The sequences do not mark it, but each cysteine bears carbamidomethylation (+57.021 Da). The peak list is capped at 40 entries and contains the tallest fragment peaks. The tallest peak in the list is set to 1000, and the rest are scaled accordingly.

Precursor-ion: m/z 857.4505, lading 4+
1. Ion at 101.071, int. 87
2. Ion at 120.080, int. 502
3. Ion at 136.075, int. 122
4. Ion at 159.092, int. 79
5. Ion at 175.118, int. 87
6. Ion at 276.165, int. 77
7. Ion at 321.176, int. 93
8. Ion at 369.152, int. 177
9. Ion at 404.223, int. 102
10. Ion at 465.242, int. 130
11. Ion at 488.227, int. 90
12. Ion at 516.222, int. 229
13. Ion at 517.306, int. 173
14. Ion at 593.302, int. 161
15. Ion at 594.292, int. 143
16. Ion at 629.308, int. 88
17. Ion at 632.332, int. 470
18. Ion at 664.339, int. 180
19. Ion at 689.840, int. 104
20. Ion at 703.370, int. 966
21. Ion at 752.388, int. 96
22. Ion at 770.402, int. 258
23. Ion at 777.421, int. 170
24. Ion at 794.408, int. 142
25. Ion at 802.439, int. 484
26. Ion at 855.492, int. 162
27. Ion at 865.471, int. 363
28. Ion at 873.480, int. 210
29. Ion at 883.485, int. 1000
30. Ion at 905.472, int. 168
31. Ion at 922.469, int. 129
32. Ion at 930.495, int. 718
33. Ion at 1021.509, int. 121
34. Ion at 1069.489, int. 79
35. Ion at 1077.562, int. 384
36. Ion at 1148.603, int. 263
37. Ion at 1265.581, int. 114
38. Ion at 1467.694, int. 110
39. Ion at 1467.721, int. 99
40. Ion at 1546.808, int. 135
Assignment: LAEGTGLQIPPAAQQALQM(ox)SGSLAFGAVADLQTR
ID confidence: 90%
Mods: oxidation on M19 | Molecular formula: C148H244N42O49S | Share of listed intensity explained: 74% | Protein match: Isoform 2 of RNA-binding protein 39 (RBM39, Q14498-2) | Order taken from the database: L1-Q8, P10-A16, L17-L23
Annotated peaks:
175.118,y1
276.165,y2
404.223,y3
517.306,y4
632.332,y5
703.370,y6
802.439,y7
873.480,y8
930.495,y9
1077.562,y10
1148.603,y11
770.402,b8
883.485,b9
1546.808,b16
752.388,b8-H2O
865.471,b9-H2O
855.492,a9
465.242,PPAAQ internal
593.302,PPAAQQ internal
101.071,imm(Q)
120.080,imm(F)

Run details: Sample source (organism): Homo sapiens. Conditions of this sample: strain: HCT116; material: cells; treatment: DSP crosslinking; extract: immunoprecipitation, on-bead tryptic digest. Protease used: trypsin. Spectra were acquired on Q Exactive Plus. Fragments with a clear isotope pattern were recalculated as singly charged ions.